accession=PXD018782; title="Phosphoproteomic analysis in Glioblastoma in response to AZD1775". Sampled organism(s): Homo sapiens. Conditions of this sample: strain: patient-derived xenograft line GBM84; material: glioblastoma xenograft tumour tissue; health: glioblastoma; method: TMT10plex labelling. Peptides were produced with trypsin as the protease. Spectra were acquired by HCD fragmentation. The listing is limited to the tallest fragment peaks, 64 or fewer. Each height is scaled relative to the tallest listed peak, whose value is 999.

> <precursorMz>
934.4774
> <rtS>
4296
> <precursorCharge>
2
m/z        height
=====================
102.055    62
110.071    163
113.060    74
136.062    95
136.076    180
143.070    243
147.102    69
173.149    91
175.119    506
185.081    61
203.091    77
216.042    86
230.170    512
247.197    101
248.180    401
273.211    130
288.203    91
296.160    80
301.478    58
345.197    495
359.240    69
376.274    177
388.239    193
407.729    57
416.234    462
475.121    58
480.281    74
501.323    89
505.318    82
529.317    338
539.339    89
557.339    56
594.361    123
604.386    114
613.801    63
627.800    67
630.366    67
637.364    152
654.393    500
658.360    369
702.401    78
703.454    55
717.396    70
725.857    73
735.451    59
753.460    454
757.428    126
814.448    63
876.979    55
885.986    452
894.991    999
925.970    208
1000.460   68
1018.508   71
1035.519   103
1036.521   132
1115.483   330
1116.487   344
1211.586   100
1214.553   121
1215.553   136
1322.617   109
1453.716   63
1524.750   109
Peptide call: (+229.16)-DALEVY(+79.97)DVPPTALR
Probability correct: 99%
Modified residues: a TMT 6/10/11-plex tag on the N-terminus and phosphorylation on Y6; Calculated mass: 1866.9331 Da; Organism: Homo sapiens; Precursor neutral mass: 1866.940 Da
Assigned peaks: 175.119 (y1), 288.203 (y2), 359.240 (y3), 557.339 (y5), 654.393 (y6), 753.460 (y7), 345.197 (b1), 416.234 (b2), 529.317 (b3), 658.360 (b4), 757.428 (b5), 1000.460 (b6), 1115.483 (b7), 1214.553 (b8), 637.364 (y6-NH3), 735.451 (y7-H2O), 388.239 (a2), 501.323 (a3), 630.366 (a4), 296.160 (internal PPT), 480.281 (internal PPTAL), 102.055 (immonium E), 136.076 (immonium Y), 216.042 (immonium Y(ph)), 230.170 (intact tag), 1116.487 (b7 isotope), 1215.553 (b8 isotope)